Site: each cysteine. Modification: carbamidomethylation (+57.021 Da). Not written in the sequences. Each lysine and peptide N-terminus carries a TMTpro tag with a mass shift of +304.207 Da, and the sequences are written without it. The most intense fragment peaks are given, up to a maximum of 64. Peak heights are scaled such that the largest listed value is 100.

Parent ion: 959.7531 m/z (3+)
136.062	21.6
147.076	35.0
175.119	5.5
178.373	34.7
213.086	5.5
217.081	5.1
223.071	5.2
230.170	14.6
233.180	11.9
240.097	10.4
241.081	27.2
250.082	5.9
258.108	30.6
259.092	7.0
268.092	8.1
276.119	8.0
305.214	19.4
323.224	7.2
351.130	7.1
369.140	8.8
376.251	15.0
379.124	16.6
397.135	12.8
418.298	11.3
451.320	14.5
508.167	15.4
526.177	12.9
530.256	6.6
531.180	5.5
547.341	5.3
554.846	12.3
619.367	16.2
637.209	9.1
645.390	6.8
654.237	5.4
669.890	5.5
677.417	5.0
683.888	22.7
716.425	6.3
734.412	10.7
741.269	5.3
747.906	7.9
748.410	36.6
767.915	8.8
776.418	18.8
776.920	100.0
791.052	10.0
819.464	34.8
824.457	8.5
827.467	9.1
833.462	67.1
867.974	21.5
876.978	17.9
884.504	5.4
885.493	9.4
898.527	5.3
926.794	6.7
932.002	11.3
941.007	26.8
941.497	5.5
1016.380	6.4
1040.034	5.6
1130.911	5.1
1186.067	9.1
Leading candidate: LEKEEEEGISQES[+79.9663]S[+79.9663]EEEQ
How sure: tentative
Lower-ranked matches: LEKEEEEGIS[+79.9663]QESS[+79.9663]EEEQ (doubtful); LEKEEEEGIS[+79.9663]QES[+79.9663]SEEEQ (doubtful)
Precursor neutral mass: 2876.237 Da
Peak labels under the best match:
147.076,y1 +Q
276.119,y2 +E
418.298,b1 +L
547.341,b2 +E
554.846,b4^2+ +KE
619.367,b5^2+ +E
683.888,b6^2+ +E
748.410,b7^2+ +E
776.920,b8^2+ +G
833.462,b9^2+ +I
876.978,b10^2+ +S
941.007,b11^2+ +Q
258.108,y2-H2O
259.092,y2-NH3
767.915,b8-H2O^2+
824.457,b9-H2O^2+
867.974,b10-H2O^2+
932.002,b11-H2O^2+
1040.034,b13-H3PO4^2+
305.214,intact tag

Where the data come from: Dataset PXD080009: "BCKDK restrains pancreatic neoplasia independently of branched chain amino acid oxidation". The sample originates from Mus musculus. Digestion was done with trypsin. Setup: Orbitrap Fusion Lumos, HCD.